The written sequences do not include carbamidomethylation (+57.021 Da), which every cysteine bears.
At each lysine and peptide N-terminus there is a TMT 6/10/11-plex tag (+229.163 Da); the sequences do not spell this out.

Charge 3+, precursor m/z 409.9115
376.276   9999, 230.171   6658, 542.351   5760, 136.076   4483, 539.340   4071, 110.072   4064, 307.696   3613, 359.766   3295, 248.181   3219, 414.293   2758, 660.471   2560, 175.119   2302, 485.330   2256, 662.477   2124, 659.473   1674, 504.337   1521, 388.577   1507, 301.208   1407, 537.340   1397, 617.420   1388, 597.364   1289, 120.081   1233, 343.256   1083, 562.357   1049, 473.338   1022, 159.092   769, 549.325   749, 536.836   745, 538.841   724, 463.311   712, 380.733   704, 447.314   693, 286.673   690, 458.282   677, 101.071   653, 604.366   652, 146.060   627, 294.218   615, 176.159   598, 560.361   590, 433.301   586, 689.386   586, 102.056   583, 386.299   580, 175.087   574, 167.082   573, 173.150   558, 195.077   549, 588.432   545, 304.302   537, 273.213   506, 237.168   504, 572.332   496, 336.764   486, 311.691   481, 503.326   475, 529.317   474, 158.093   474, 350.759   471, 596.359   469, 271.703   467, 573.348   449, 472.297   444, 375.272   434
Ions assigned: {"376.276": "y1 +K", "539.340": "y2 +Y", "301.208": "b1 +A", "414.293": "b2 +L", "485.330": "b3 +A", "542.351": "b4 +G", "689.386": "b5 +M(+15.99)", "273.213": "a1", "386.299": "a2", "388.577": "precursor-CH4SO+++", "136.076": "immonium Y", "230.171": "whole tag"}
Best candidate: ALAGM(+15.99)YK
Posterior probability: 0.90
Lower-ranked matches: ALAM(+15.99)GYK (0.10)
PTMs: oxidation on M5
Mass error: +2.3 ppm
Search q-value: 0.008
Observed mass: 1226.713 Da
Residues the ladder does not order: none

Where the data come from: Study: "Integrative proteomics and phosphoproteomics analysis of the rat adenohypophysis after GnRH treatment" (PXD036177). Sample: Rattus norvegicus. Sample details: material: adenohypophysis; multiplexed conditions: negative control and GnRH (gonadorelin) treated. Digestion enzyme: trypsin. Precursors were fragmented using HCD; instrument: Q Exactive HF.